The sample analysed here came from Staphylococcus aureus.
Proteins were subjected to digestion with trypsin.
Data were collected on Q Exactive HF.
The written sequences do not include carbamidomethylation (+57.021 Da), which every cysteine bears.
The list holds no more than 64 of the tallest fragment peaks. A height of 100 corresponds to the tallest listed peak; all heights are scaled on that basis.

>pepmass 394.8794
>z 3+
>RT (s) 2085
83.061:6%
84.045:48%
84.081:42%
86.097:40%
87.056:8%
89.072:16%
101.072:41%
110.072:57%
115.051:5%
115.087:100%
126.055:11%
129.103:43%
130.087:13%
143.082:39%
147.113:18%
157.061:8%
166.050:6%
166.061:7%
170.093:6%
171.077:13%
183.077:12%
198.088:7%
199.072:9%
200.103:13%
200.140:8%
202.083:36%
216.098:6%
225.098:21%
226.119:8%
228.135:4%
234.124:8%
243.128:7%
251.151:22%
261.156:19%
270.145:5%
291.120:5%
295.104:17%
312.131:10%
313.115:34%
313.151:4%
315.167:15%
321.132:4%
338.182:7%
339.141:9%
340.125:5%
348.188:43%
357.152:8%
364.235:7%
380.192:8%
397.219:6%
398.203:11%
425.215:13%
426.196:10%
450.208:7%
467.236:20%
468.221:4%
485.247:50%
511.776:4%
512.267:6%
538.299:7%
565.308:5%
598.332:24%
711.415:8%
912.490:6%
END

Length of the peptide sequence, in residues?
11 residues in total.

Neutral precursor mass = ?
1181.616 Da, found by subtracting 1.00728 from the m/z and multiplying the difference by 3.

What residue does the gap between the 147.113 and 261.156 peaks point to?
They sit 114.043 apart, and that matches asparagine (N) (residue mass 114.043).

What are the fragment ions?
147.11,y1 +K
261.16,y2 +N
348.19,y3 +S
485.25,y4 +H
243.13,y4^2
598.33,y5 +I
711.42,y6 +L
912.49,y8 +SN
143.08,b2 +AA
129.10,y1-18
130.09,y1-17
467.24,y4-18
468.22,y4-17
234.12,y4-18^2
511.78,y9-18^2
512.27,y9-17^2
115.09,a2
198.09,QS-18 internal
200.10,AQ internal
200.14,NL-28 internal
202.08,SN internal
216.10,QS internal
225.10,HS internal
228.14,NL internal
251.15,IH internal
315.17,SNL internal
321.13,HSN-18 internal
338.18,IHS internal
339.14,HSN internal
364.24,LIH internal
84.05,immonium Q-17
84.08,immonium K-17
86.10,immonium L/I
87.06,immonium N
101.07,immonium Q
110.07,immonium H

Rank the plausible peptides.
AAQSNLIHSNK (very high, 99%)

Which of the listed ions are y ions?
y1, y2, y3, y4, y5, y6 and y8.

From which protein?
Small ribosomal subunit protein bS20 (rpsT, Q99TR3), residues 60 to 70.

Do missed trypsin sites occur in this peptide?
None were missed.